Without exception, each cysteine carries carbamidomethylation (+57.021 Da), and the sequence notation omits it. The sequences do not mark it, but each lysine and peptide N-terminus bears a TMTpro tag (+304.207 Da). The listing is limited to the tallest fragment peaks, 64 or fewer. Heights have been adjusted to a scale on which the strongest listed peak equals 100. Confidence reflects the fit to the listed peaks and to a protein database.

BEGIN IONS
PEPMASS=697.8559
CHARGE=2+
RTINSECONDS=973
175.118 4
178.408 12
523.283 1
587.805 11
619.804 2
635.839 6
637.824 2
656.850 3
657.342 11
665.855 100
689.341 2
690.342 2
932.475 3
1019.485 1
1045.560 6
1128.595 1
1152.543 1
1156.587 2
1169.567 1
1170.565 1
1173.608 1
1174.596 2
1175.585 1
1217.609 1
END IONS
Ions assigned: 175.118 -> y1, 665.855 -> precursor-CH4SO++, 689.341 -> precursor-NH3++, 1156.587 -> b7-CH4SO
Sequence: ELNNYIM(+15.99)R plus a sodium ion in place of a proton (+21.982 Da), site not determined, outside chance, 35%

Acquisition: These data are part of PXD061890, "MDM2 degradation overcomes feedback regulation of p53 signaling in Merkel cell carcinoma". Taxonomy: Homo sapiens. Proteolysis: trypsin. The instrument was Orbitrap Fusion Lumos, and the fragmentation method was HCD.